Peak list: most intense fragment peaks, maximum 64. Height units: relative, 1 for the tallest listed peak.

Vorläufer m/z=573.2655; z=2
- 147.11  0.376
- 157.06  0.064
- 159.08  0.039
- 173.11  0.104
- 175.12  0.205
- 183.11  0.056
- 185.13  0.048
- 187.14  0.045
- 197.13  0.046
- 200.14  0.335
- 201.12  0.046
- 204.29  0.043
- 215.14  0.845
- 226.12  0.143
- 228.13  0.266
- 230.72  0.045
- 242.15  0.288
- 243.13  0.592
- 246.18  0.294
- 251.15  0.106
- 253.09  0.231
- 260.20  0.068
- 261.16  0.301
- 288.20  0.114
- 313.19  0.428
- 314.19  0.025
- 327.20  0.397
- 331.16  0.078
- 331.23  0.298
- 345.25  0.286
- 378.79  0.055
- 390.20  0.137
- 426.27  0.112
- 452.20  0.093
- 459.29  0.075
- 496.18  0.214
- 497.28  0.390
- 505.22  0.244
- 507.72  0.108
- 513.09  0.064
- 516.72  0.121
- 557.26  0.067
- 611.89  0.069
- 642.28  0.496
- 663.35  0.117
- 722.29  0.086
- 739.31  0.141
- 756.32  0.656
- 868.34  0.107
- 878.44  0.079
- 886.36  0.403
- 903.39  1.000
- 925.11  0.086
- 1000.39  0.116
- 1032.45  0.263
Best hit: LEFNHDENK (confident)
Formula: C49H72N14O18
Calculated mass: 1144.5149 Da
Backbone bonds with an ion: 8 of 8
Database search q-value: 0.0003
Observed mass: 1144.516 Da
Order not fixed by the main ion series: none
Peaks accounted for: 903.39 (y7) | 215.14 (a2) | 756.32 (b6) | 243.13 (b2) | 642.28 (y5) | 886.36 (y7-NH3) | 147.11 (y1) | 261.16 (y2) | 505.22 (y4) | 253.09 (HD internal) | 496.18 (NHDE internal) | 739.31 (b6-NH3) | 390.20 (b3) | 516.72 (y8²⁺) | 507.72 (y8-H2O²⁺) | 868.34 (b7-NH3) | 452.20 (y7²⁺)

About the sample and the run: Origin (species): Arabidopsis thaliana. GSrhino tag affinity purification on IgG magnetic beads from total protein extracts (some with DSP cross-linking or digitonin, or TAP), on-bead or in-solution Trypsin/Lys-C digestion, label-free LC-MS/MS on LTQ Orbitrap Velos or Q Exactive. The peptides result from digestion with trypsin.